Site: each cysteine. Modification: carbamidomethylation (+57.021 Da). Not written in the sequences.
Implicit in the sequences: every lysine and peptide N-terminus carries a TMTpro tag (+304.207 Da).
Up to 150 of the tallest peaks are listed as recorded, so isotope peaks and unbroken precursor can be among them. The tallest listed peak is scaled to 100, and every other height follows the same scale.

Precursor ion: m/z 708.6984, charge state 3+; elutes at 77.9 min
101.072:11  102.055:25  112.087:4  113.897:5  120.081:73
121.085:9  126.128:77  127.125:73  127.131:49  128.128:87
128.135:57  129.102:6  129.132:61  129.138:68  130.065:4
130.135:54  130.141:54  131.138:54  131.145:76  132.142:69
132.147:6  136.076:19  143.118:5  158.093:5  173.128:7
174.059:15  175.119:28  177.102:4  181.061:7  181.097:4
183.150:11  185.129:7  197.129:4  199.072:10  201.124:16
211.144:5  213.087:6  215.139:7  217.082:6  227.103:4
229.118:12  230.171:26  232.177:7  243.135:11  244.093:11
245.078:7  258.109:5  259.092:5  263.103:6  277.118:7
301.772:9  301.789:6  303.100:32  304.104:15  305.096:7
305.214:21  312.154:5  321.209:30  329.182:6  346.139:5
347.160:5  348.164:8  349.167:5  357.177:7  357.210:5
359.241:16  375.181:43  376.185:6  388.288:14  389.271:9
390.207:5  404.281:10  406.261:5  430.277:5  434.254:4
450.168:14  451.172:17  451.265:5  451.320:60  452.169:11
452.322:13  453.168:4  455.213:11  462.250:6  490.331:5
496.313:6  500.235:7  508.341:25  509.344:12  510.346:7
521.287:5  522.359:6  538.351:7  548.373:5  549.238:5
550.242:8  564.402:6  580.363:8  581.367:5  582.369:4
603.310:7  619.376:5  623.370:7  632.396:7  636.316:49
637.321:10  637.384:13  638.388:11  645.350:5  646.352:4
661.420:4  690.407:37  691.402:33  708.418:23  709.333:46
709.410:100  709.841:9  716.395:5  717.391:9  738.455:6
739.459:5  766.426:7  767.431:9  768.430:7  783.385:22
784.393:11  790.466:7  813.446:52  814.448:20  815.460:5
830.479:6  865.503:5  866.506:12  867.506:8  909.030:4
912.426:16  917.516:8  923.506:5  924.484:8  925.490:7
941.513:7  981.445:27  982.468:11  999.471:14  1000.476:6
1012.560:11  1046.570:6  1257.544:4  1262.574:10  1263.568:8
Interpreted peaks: [(101.072, "imm. Q"), (102.055, "imm. E"), (112.087, "imm. R-17"), (120.081, "imm. F"), (121.085, "imm. F isotope"), (126.128, "reporter ion"), (127.125, "reporter ion"), (127.131, "reporter ion"), (128.128, "reporter ion"), (128.135, "reporter ion"), (129.132, "reporter ion"), (129.138, "reporter ion"), (130.135, "reporter ion"), (130.141, "reporter ion"), (131.138, "reporter ion"), (131.145, "reporter ion"), (132.142, "reporter ion"), (132.147, "reporter ion"), (158.093, "y1-17"), (175.119, "y1"), (305.214, "cleaved tag"), (359.241, "y3"), (406.261, "b1"), (455.213, "internal PLED"), (462.250, "y8-18^2"), (521.287, "b2"), (603.310, "y5"), (636.316, "b3"), (637.321, "b3 isotope"), (716.395, "y6"), (783.385, "b4"), (784.393, "b4 isotope"), (813.446, "y7"), (814.448, "y7 isotope"), (912.426, "b5"), (924.484, "y8-17"), (925.490, "y8-17 isotope"), (941.513, "y8"), (981.445, "b6-18")]
Proposed peptide: TDDFESLAQPLEDIAR
Match probability: 0.99
PTMs: only the fixed ones | Elemental formula: C86[13C]7H147N21[15N]2O33 | Precursor mass error: +1.2 ppm | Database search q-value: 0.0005

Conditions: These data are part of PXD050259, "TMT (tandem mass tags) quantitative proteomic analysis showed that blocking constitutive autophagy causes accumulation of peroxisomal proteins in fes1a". The specimen is from Arabidopsis thaliana. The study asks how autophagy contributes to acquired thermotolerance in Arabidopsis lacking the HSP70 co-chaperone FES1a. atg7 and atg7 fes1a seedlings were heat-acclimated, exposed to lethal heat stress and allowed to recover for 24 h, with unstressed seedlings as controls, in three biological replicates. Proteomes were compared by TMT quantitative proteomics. Sample details: material: seedlings; medium: MS solid medium. Digestion: trypsin. Instrument: Q Exactive HF; fragmentation: HCD.